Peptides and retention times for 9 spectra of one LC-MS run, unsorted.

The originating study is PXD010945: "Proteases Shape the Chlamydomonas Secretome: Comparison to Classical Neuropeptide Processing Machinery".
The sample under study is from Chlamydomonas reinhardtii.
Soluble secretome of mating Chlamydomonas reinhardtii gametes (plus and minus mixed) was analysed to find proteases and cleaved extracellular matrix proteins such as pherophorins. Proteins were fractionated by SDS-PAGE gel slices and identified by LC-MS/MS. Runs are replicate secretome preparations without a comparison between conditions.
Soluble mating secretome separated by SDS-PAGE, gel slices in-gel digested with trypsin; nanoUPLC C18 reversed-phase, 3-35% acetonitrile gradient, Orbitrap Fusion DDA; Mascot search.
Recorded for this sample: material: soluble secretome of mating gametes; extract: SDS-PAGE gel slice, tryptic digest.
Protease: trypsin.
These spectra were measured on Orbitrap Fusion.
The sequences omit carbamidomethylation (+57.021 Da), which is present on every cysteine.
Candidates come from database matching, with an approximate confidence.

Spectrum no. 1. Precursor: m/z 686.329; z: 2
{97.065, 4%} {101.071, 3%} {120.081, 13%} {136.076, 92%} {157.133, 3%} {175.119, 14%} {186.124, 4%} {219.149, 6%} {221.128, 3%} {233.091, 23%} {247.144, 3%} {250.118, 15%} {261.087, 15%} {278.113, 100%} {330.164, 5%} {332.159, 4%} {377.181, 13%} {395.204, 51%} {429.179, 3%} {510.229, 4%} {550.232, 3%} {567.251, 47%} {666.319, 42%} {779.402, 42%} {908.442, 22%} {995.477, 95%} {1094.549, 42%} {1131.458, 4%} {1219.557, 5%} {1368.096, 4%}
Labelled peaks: 175.119 [y1]; 395.204 [y3]; 510.229 [y4]; 567.251 [y5]; 666.319 [y6]; 779.402 [y7]; 908.442 [y8]; 995.477 [y9]; 1094.549 [y10]; 278.113 [b2]; 377.181 [b3]; 261.087 [b2-NH3]; 250.118 [a2]; 330.164 [internal SEL]; 136.076 [imm. Y]
Putative IDs:
1. YNVSELVGDYGR 0.99
tR = 92.5 min

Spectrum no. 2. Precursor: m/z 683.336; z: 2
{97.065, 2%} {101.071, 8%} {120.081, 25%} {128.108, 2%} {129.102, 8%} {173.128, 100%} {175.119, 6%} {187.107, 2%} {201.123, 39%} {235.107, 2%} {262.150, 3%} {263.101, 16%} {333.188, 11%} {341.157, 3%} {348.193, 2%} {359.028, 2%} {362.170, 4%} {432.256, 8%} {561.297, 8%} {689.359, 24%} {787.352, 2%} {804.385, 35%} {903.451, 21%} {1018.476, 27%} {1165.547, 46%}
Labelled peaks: 175.119 [y1]; 262.150 [y2]; 333.188 [y3]; 432.256 [y4]; 561.297 [y5]; 689.359 [y6]; 804.385 [y7]; 903.451 [y8]; 1018.476 [y9]; 1165.547 [y10]; 201.123 [b2]; 348.193 [b3]; 173.128 [a2]; 235.107 [internal FD-CO]; 263.101 [internal FD]; 362.170 [internal VFD]; 101.071 [imm. Q]; 120.081 [imm. F]
Putative IDs:
1. TVFDVDQEVASR 0.99
tR = 75.3 min

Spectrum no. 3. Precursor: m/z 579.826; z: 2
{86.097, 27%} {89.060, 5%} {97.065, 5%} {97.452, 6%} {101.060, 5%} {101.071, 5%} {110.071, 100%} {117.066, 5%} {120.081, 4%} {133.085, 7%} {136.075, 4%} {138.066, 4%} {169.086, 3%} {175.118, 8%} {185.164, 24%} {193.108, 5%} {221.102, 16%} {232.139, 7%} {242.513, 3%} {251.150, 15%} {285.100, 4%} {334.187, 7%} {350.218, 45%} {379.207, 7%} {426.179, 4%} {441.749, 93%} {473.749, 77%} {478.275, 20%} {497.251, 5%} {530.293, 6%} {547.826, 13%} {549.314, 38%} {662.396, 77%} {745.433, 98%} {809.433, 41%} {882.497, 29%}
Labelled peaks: 175.118 [y1]; 232.139 [y2]; 379.207 [y3]; 478.275 [y4]; 549.314 [y5]; 662.396 [y6]; 809.433 [y7]; 473.749 [y8^2+]; 530.293 [y9^2+]; 350.218 [b3]; 497.251 [b4]; 745.433 [y7-CH4SO]; 882.497 [y8-CH4SO]; 441.749 [y8-CH4SO^2+]; 185.164 [a2]; 547.826 [parent-CH4SO^2+]; 251.150 [internal LH]; 285.100 [internal HM[+15.9949]]; 86.097 [imm. L/I]; 110.071 [imm. H]; 120.081 [imm. F]
Putative IDs:
1. VLHM[+15.9949]LAVFGR 0.99
tR = 76.6 min

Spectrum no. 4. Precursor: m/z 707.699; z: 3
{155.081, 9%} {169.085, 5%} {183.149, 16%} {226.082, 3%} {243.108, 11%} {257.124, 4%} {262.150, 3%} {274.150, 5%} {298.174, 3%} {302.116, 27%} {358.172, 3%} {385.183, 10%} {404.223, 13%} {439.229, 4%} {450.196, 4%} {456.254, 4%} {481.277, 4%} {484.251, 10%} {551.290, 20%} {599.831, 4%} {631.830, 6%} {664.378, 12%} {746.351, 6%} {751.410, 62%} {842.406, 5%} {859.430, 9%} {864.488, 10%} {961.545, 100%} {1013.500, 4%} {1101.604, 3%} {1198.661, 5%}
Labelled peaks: 262.150 [y2]; 404.223 [y4]; 551.290 [y5]; 664.378 [y6]; 751.410 [y7]; 864.488 [y8]; 961.545 [y9]; 481.277 [y9^2+]; 631.830 [y12^2+]; 257.124 [b3]; 385.183 [b4]; 484.251 [b5]; 746.351 [b7]; 859.430 [b8]; 1013.500 [b10]; 1101.604 [y11-CH4SO]; 1198.661 [y12-CH4SO]; 599.831 [y12-CH4SO^2+]; 842.406 [b8-NH3]; 456.254 [a5]; 155.081 [internal PG]; 243.108 [internal NQ]; 298.174 [internal PLS]; 302.116 [internal PGM[+15.9949]]
Putative IDs:
1. AANQVFDLPGM[+15.9949]PLSLFAASR 0.99
tR = 138.3 min

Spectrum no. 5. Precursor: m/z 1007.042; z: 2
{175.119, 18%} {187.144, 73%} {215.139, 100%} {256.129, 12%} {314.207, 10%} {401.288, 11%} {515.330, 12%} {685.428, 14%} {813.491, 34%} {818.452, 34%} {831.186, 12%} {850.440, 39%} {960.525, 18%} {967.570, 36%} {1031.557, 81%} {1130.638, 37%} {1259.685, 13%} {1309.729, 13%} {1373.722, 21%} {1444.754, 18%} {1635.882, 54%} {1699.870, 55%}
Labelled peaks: 175.119 [y1]; 401.288 [y3]; 515.330 [y4]; 685.428 [y6]; 813.491 [y7]; 960.525 [y8]; 1031.557 [y9]; 1130.638 [y10]; 1259.685 [y11]; 1373.722 [y12]; 1444.754 [y13]; 1699.870 [y16]; 850.440 [y16^2+]; 215.139 [b2]; 314.207 [b3]; 967.570 [y9-CH4SO]; 1635.882 [y16-CH4SO]; 187.144 [a2]; 256.129 [internal PAS]
Putative IDs:
1. TLVPASANEVAM[+15.9949]QGLNLLR 0.99
tR = 124.4 min

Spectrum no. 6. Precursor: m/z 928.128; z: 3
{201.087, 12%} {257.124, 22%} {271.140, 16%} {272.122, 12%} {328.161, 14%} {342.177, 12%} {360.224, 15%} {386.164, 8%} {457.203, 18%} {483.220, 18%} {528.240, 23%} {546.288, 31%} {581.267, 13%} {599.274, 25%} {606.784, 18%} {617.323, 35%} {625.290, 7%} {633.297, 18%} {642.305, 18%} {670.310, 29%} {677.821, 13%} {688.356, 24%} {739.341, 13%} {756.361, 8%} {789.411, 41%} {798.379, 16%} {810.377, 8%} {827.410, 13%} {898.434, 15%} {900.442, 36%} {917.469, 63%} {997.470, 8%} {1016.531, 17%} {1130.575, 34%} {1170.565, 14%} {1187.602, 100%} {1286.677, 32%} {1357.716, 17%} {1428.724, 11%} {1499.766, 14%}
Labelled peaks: 360.224 [y4]; 546.288 [y6]; 617.323 [y7]; 688.356 [y8]; 789.411 [y9]; 917.469 [y10]; 1016.531 [y11]; 1130.575 [y12]; 1187.602 [y13]; 1286.677 [y14]; 1357.716 [y15]; 1428.724 [y16]; 1499.766 [y17]; 257.124 [b3]; 386.164 [b4]; 457.203 [b5]; 528.240 [b6]; 599.274 [b7]; 670.310 [b8]; 798.379 [b9]; 997.470 [b11]; 900.442 [y10-NH3]; 1170.565 [y13-NH3]; 581.267 [b7-H2O]; 201.087 [internal AE]; 271.140 [internal AAQ]; 272.122 [internal AEA]; 328.161 [internal QAQ]; 342.177 [internal NVQ]
Putative IDs:
1. GQAEAAAAQAQNTAAAAVGNVQTAAADAAAK 0.99
tR = 109.4 min

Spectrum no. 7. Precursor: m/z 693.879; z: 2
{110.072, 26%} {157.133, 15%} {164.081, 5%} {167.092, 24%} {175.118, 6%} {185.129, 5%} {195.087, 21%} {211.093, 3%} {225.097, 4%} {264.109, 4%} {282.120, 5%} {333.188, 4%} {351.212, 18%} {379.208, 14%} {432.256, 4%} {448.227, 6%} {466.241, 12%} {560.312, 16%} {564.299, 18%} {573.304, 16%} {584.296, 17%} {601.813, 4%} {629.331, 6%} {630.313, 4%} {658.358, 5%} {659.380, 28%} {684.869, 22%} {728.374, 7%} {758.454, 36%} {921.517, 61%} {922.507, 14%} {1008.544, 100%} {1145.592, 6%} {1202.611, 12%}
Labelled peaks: 175.118 [y1]; 333.188 [y3]; 432.256 [y4]; 560.312 [y5]; 659.380 [y6]; 758.454 [y7]; 921.517 [y8]; 1008.544 [y9]; 1145.592 [y10]; 573.304 [y10^2+]; 1202.611 [y11]; 601.813 [y11^2+]; 658.358 [y12^2+]; 185.129 [b2]; 379.208 [b4]; 466.241 [b5]; 728.374 [b7]; 564.299 [y10-H2O^2+]; 448.227 [b5-H2O]; 157.133 [a2]; 351.212 [a4]; 684.869 [parent-H2O^2+]; 167.092 [internal GH-CO]; 195.087 [internal GH]; 225.097 [internal HS]; 264.109 [internal GHS-H2O]; 282.120 [internal GHS]; 110.072 [imm. H]
Putative IDs:
1. ALGHSYVVQVASR 0.99
tR = 58.4 min

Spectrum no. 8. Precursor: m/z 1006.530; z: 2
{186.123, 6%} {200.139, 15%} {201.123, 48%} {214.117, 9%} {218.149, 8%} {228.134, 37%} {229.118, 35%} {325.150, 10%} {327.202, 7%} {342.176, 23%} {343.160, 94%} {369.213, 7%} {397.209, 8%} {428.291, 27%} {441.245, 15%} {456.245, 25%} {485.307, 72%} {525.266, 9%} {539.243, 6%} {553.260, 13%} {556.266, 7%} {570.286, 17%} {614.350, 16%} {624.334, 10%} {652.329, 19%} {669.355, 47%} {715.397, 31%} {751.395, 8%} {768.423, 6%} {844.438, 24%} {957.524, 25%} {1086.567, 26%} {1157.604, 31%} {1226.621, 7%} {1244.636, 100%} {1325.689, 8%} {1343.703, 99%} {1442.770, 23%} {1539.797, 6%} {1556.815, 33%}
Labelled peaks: 218.149 [y2]; 428.291 [y4]; 485.307 [y5]; 614.350 [y6]; 715.397 [y7]; 844.438 [y8]; 957.524 [y9]; 1086.567 [y10]; 1157.604 [y11]; 1244.636 [y12]; 1343.703 [y13]; 1442.770 [y14]; 1556.815 [y15]; 229.118 [b2]; 343.160 [b3]; 456.245 [b4]; 570.286 [b5]; 669.355 [b6]; 768.423 [b7]; 200.139 [y2-H2O]; 1226.621 [y12-H2O]; 1325.689 [y13-H2O]; 1539.797 [y15-NH3]; 325.150 [b3-H2O]; 553.260 [b5-NH3]; 652.329 [b6-NH3]; 751.395 [b7-NH3]; 201.123 [a2]; 186.123 [internal NV-CO]; 214.117 [internal NV]; 228.134 [internal IN]; 327.202 [internal LNV]; 342.176 [internal NLN]; 397.209 [internal EGPL]; 441.245 [internal NLNV]
Putative IDs:
1. DINLNVVSAEIETEGPLAK 0.99
tR = 126.5 min

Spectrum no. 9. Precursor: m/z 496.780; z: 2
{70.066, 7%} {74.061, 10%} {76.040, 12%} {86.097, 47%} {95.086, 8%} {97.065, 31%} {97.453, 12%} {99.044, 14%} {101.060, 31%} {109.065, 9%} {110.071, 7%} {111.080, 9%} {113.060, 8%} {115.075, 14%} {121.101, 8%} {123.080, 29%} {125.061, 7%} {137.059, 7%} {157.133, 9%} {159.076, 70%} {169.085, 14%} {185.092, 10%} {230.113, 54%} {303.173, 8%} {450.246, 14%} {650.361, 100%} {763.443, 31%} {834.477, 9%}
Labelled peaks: 303.173 [y2]; 450.246 [y3]; 650.361 [y5]; 763.443 [y6]; 834.477 [y7]; 159.076 [b2]; 230.113 [b3]; 74.061 [a1]; 86.097 [imm. L/I]
Putative IDs:
1. TGAISLFQR 0.99
tR = 82.1 min